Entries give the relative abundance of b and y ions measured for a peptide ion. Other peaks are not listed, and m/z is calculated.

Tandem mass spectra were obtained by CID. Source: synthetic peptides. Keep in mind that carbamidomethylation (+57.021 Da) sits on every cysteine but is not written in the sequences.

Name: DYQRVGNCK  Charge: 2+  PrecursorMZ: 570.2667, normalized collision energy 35
512.753	100 = y8++
563.257	30 = b4
662.326	16 = b5
478.208	14 = y4
431.222	13 = y7++
497.214	13 = b8++
833.390	13 = b7
733.377	11 = y6
307.143	10 = y2
993.421	10 = b8
719.347	8 = b6
861.436	8 = y7
577.276	6 = y5
421.186	5 = y3
279.098	3 = b2
289.142	3 = y5++
407.156	3 = b3

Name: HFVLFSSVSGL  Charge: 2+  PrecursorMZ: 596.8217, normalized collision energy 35
462.256	100 = y5
917.488	34 = b8
502.764	21 = b9++
644.355	16 = b5
276.155	14 = y3
549.288	14 = y6
1004.520	13 = b9
459.248	9 = b8++
497.287	9 = b4
531.274	9 = b10++
1061.542	7 = b10
189.123	6 = y2
696.356	6 = y7
731.388	6 = b6
818.420	5 = b7
285.135	4 = b2
375.224	4 = y4
384.203	2 = b3
809.440	2 = y8
366.197	1 = b6++

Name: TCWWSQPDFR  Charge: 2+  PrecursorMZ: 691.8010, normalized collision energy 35
534.267	100 = y4
749.358	48 = y6
1121.516	48 = y8
849.335	36 = b6
935.437	36 = y7
322.187	24 = y2
662.326	24 = y5
448.165	21 = b3
561.262	21 = y8++
634.244	21 = b4
262.086	15 = b2
721.276	9 = b5
375.182	6 = y6++
1061.415	6 = b8
641.277	3 = y9++

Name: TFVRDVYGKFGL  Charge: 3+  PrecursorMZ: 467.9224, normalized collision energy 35
577.322	100 = y10++
521.308	21 = y5
684.372	21 = y6
249.123	14 = b2
359.698	14 = b6++
342.689	12 = y6++
650.856	12 = y11++
718.388	10 = b6
527.788	8 = y9++
441.229	7 = b7++
336.192	4 = y3
619.320	4 = b5
310.164	3 = b5++

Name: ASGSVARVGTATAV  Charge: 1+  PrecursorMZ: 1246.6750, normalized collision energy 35
1129.596	100 = b13
629.337	51 = b7
1088.606	40 = y12
1058.559	34 = b12
1175.638	31 = y13
774.447	25 = y8
845.484	22 = y9
944.552	15 = y10
957.511	15 = b11
728.405	13 = b8
1031.584	10 = y11
886.474	8 = b10
402.198	6 = b5

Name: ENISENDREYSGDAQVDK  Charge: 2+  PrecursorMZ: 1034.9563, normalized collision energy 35
1509.609	100 = b13
560.304	86 = y5
1267.591	54 = y11
970.435	46 = y17++
1250.528	46 = b10
819.384	37 = y8
982.448	26 = y9
732.352	23 = y7
748.834	23 = y13++
1580.646	23 = b14
1087.465	20 = b9
1337.560	20 = b11
1807.773	17 = b16
961.904	14 = b17++
1708.704	14 = b15
1922.800	14 = b17
634.299	11 = y11++
802.321	11 = b7
1394.582	11 = b12
1496.661	11 = y13
361.208	9 = y3
755.308	9 = b13++
958.422	9 = b8
1111.490	9 = y10
357.177	6 = b3
489.267	6 = y4
675.331	6 = y6
813.356	6 = y14++
854.856	6 = b15++
904.390	6 = b16++
913.414	6 = y16++
1382.618	6 = y12
573.251	3 = b5
1712.736	3 = y15

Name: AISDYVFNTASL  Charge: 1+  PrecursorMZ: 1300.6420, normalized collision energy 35
1082.515	100 = b10
1169.547	88 = b11
1011.478	65 = b9
796.388	35 = b7
652.330	31 = y6
910.430	31 = b8
649.319	16 = b6
1116.521	16 = y10
751.398	12 = y7
914.462	10 = y8
1229.605	9 = y11
1029.489	6 = y9
550.251	4 = b5